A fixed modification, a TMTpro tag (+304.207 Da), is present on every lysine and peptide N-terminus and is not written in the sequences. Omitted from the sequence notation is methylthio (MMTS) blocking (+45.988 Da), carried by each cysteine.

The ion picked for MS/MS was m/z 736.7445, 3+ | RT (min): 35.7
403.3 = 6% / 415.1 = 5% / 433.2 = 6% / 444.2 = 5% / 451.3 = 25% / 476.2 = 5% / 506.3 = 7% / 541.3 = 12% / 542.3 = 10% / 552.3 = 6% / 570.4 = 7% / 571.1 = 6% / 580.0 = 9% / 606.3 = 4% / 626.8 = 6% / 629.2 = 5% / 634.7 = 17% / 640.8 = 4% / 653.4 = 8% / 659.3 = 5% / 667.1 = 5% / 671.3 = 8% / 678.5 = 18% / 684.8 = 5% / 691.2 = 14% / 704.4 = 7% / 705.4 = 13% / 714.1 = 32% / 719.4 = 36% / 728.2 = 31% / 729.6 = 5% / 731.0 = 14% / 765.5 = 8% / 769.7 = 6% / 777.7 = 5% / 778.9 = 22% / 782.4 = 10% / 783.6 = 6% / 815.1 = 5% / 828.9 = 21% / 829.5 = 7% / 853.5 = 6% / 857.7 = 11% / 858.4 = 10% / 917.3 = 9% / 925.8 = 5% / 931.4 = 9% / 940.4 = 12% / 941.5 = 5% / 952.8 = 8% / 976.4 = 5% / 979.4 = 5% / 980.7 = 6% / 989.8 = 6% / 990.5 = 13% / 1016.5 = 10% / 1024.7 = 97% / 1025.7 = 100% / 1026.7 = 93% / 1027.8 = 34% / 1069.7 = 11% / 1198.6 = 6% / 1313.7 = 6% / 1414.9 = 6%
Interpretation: GKSEEESAETTK 99%
Modified residues: only the fixed ones; Molecular formula: C75[13C]21H161N17[15N]6O34; Error: +0.6 ppm; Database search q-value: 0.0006; Protein match: ATP-dependent RNA helicase DDX18 (DDX18, Q9NVP1); Organism: Homo sapiens; Neutral mass: 2207.212 Da; Residues whose order the peaks leave open: G1-E4
Annotated peaks: b8++ at 714.1 | y1 at 451.3 | b10++ at 828.9 | b7++ at 678.5 | b6++ at 634.7 | precursor-H2O+++ at 731.0 | y6 at 940.4 | y7 at 1069.7 | y4 at 782.4 | y3 at 653.4 | y4-NH3 at 765.5 | b5++ at 570.4 | y2 at 552.3 | y4 13C at 783.6 | y1-H2O at 433.2 | y8 at 1198.6 | y6 13C at 941.5

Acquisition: The biological material was derived from Homo sapiens. Proteolytic enzyme: trypsin. How were the spectra acquired? On Orbitrap Fusion Lumos, using CID. Fragment masses are of low resolution, good to about 0.5 m/z.